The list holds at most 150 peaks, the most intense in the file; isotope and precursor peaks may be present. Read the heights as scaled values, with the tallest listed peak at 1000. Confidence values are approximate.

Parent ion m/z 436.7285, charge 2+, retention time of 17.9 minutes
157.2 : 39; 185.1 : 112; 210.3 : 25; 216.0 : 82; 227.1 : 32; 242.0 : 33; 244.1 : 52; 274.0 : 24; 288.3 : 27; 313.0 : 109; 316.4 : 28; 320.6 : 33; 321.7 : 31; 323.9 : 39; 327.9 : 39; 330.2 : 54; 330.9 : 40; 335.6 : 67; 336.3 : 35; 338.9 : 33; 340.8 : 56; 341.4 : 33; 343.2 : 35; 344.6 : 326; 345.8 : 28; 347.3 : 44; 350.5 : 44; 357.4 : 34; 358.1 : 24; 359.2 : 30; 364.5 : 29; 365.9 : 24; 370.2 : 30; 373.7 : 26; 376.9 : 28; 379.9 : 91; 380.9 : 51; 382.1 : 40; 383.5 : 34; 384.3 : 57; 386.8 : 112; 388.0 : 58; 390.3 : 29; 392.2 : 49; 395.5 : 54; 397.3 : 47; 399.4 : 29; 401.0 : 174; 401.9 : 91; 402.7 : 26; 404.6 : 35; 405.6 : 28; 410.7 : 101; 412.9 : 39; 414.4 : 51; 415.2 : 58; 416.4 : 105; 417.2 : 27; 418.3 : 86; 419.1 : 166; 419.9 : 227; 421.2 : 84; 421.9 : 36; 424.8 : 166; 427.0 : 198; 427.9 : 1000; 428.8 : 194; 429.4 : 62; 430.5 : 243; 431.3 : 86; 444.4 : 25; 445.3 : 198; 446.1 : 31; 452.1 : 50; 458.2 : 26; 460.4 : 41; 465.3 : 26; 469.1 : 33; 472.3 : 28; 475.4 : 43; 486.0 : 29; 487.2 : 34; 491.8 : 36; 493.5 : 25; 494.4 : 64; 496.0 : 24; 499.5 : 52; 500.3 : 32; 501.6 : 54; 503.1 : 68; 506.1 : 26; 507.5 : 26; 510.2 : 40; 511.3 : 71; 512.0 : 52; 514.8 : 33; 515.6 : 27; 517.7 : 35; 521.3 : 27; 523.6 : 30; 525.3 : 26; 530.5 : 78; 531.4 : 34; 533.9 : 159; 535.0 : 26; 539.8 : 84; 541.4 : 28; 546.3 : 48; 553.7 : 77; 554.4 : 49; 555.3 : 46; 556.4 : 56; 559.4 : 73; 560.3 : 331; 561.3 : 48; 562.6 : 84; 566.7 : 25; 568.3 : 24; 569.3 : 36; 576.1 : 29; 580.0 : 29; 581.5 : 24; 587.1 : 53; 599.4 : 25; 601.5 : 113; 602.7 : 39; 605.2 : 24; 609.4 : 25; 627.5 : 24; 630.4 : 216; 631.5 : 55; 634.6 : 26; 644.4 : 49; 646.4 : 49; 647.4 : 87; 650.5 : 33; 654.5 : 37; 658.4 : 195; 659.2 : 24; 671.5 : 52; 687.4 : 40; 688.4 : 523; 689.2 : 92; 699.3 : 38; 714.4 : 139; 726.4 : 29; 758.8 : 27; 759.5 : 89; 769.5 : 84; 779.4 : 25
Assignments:
- 445.3: y3
- 560.3: y4
- 688.4: y5
- 344.6: y5(2+)
- 759.5: y6
- 525.3: b5
- 157.2: a2
- 185.1: y1 or b2
- 427.9: parent-18(2+)
- 446.1: y3 isotope
- 561.3: y4 isotope
- 689.2: y5 isotope
Putative IDs:
#1 LAQDPYR[+10.0083] (0.95)
Modifications: a heavy SILAC label on R7
Chemical formula: C32[13C]6H59N7[15N]4O12
Monoisotopic mass: 871.4427 Da
Precursor error: -0.3 ppm
Backbone bonds with an ion: 5 of 6
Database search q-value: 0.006
From protein: Protein SON (Son, Q9QX47)
Organism: Mus musculus
Order not shown by the fragments: Y6-R7

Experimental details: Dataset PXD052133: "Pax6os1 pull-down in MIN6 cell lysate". This one is from Mus musculus. Streptavidin-aptamer tagged RNA bait on streptavidin beads, incubated with SILAC MIN6 lysate (heavy: Pax6os1; light: Slc16a1 3' UTR control), biotin elution; Orbitrap Fusion LC-MS/MS. Recorded for this sample: strain: MIN6; material: cell lysate; treatment: RNA pull-down; bait: Pax6os1 (heavy) mixed with Slc16a1 3' UTR control (light). Protease for the digest: trypsin. Precursors were fragmented using CID; instrument: Orbitrap Fusion. Low-resolution MS/MS; allow 0.5 m/z on fragment masses.